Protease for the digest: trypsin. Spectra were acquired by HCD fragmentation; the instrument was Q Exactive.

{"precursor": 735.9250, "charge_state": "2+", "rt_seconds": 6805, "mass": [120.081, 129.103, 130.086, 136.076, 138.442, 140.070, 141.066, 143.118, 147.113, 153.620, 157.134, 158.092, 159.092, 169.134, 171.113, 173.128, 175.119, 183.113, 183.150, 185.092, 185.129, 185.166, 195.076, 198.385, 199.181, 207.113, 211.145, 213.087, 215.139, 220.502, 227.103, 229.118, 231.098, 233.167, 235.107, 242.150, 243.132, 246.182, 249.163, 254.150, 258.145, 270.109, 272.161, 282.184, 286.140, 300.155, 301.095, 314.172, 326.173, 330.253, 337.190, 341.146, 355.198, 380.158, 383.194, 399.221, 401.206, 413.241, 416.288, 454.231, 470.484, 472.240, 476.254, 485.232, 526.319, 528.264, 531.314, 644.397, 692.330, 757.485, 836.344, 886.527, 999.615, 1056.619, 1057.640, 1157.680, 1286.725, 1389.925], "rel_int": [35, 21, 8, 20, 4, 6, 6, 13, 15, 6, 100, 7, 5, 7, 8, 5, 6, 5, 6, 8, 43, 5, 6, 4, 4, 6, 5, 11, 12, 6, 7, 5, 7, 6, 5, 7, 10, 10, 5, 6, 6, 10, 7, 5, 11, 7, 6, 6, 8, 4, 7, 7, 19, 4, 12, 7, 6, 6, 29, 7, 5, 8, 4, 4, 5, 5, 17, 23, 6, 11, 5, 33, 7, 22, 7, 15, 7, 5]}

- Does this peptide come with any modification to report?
  No reportable modification.

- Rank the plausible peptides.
  1) AIETGIEIIDGLVK (confidence 0.99)

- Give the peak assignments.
  129.103 y1-H2O; 130.086 y1-NH3; 143.118 int. GI-CO; 147.113 y1; 157.134 a2; 171.113 int. GI; 185.129 b2; 213.087 int. ET-H2O; 215.139 int. IE-CO; 229.118 int. ID; 231.098 int. ET; 243.132 int. IE; 246.182 y2; 254.150 int. TGI-H2O; 272.161 int. TGI; 286.140 int. IDG; 300.155 int. GIE; 314.172 b3; 401.206 int. IETG; 413.241 int. GIEI; 416.288 y4; 454.231 b5-H2O; 472.240 b5; 531.314 y5; 644.397 y6; 757.485 y7; 886.527 y8; 999.615 y9; 1157.680 y11; 1286.725 y12

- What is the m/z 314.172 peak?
  The m/z 314.172 peak is b3, meaning the first 3 residues (AIE), charge 1+.

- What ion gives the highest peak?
  The peak at m/z 157.134 comes from a2, that is, the first 2 residues (AI), charge 1+, minus CO.

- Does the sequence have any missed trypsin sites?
  Zero.

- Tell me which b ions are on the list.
  b2, b3 and b5.